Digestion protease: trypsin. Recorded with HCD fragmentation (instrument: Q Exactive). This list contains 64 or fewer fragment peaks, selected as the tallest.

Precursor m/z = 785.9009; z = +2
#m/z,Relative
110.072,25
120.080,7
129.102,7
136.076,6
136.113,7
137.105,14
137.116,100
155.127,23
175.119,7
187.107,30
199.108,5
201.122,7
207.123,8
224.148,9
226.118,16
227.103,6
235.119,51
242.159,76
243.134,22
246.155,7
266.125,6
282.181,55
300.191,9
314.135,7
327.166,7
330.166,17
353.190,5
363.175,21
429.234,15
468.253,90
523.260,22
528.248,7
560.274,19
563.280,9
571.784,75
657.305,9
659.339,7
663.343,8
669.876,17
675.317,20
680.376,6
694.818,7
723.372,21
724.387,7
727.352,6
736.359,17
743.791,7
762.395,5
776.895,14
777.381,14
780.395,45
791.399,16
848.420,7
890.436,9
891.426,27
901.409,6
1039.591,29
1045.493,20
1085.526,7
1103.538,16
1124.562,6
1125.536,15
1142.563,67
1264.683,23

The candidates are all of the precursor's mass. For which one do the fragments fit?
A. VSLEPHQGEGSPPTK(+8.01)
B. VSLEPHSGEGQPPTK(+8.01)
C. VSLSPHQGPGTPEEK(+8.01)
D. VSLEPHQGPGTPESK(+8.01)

Pick D, VSLEPHQGPGTPESK(+8.01). How many b and y ions match? 13 for A, 9 for B, 4 for C and 16 for D.

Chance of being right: 99%
Ions assigned: 155.127 = y1 | 242.159 = y2 | 468.253 = y4 | 723.372 = y7 | 780.395 = y8 | 523.260 = y10²⁺ | 1142.563 = y11 | 571.784 = y11²⁺ | 736.359 = y14²⁺ | 187.107 = b2 | 300.191 = b3 | 429.234 = b4 | 663.343 = b6 | 791.399 = b7 | 848.420 = b8 | 1103.538 = b11 | 137.116 = y1-H2O | 224.148 = y2-H2O | 353.190 = y3-H2O | 762.395 = y8-H2O | 890.436 = y9-H2O | 891.426 = y9-NH3 | 1124.562 = y11-H2O | 1125.536 = y11-NH3 | 563.280 = y11-NH3²⁺ | 727.352 = y14-H2O²⁺ | 282.181 = b3-H2O | 1085.526 = b11-H2O | 776.895 = precursor-H2O²⁺ | 777.381 = precursor-NH3²⁺ | 199.108 = internal TP | 201.122 = internal SL | 207.123 = internal PH-CO | 227.103 = internal EP | 235.119 = internal PH | 243.134 = internal LE | 266.125 = internal HQ | 314.135 = internal PES | 330.166 = internal SLE | 363.175 = internal PHQ | 110.072 = H immonium